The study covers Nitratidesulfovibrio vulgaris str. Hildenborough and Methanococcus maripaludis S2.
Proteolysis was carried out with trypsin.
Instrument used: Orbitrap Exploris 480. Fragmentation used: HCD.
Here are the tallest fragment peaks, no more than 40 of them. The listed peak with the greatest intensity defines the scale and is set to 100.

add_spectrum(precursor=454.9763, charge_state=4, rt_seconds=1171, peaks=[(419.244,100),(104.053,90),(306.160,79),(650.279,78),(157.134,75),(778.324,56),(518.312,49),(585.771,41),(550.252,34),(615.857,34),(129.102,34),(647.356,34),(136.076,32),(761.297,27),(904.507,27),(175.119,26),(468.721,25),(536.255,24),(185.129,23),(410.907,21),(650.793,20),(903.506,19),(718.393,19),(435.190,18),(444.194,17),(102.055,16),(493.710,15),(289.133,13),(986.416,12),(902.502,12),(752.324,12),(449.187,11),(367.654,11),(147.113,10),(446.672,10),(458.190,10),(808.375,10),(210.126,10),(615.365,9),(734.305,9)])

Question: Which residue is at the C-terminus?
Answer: Arginine, i.e. R.

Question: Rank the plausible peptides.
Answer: AIEGYHHQYAEVIMR (firm, 99%)

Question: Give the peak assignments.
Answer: y3 (419.244) | imm(M) (104.053) | y2 (306.160) | a2 (157.134) | y4 (518.312) | b10(2+) (585.771) | b9(2+) (550.252) | y5 (647.356) | imm(Y) (136.076) | y1 (175.119) | b8(2+) (468.721) | b2 (185.129) | y6 (718.393) | imm(E) (102.055) | y2-NH3 (289.133) | b7 (808.375) | y3(2+) (210.126)

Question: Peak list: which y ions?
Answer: y1, y2, y3, y4, y5 and y6.

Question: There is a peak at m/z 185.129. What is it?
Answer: m/z 185.129: b2, the first 2 residues (AI), charge 1+.